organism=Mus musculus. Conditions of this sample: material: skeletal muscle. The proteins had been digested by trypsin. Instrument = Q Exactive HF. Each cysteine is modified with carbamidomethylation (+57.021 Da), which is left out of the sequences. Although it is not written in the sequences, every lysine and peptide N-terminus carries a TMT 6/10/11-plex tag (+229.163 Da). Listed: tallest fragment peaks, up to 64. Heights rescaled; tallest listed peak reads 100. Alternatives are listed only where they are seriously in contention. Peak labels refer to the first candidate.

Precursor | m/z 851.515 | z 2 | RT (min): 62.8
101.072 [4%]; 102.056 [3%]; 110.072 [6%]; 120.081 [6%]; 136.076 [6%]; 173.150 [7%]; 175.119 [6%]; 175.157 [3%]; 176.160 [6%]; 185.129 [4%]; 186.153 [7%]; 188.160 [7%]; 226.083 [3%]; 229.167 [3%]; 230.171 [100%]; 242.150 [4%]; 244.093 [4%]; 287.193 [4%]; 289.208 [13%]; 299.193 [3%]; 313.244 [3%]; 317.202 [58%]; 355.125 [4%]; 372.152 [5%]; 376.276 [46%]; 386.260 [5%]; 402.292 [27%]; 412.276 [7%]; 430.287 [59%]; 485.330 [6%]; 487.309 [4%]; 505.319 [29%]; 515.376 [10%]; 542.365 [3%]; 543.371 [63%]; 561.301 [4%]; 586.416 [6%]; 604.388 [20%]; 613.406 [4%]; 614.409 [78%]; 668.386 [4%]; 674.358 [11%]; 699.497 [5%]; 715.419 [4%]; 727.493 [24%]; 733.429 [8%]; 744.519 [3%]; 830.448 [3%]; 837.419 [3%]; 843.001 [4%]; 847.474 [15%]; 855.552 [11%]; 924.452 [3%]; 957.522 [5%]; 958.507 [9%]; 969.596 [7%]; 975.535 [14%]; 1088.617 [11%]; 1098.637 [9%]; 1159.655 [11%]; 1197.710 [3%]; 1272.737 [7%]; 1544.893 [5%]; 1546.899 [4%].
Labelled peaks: y1 = 376.28, y2 = 505.32, y3 = 604.39, y4 = 733.43, y5 = 847.47, y6 = 975.54, y7 = 1088.62, y8 = 1159.66, y9 = 1272.74, b1 = 317.20, b2 = 430.29, b3 = 543.37, b4 = 614.41, b5 = 727.49, b6 = 855.55, b7 = 969.60, b8 = 1098.64, b9 = 1197.71, y2-H2O = 487.31, y4-H2O = 715.42, y5-NH3 = 830.45, y6-H2O = 957.52, y6-NH3 = 958.51, b2-H2O = 412.28, a1 = 289.21, a2 = 402.29, a3 = 515.38, a4 = 586.42, a5 = 699.50, prec-NH3 2+ = 843.00, int. LA = 185.13, int. NE-H2O = 226.08, int. IQ = 242.15, int. NE = 244.09, int. QNE = 372.15, Q immonium = 101.07, E immonium = 102.06, tag ion = 230.17
Putative peptide: SILAIQNEVEK (0.99)
Mods: only the fixed ones
Molecular formula: C70[13C]8H134N16[15N]2O23
Monoisotopic mass: 1701.0078 Da
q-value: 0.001
From protein: Alpha-actinin-2 (Actn2, Q9JI91)
Taxon: Mus musculus
Measured neutral mass: 1701.015 Da
Termini: one end was not made by the enzyme
Stretches of unproven order: none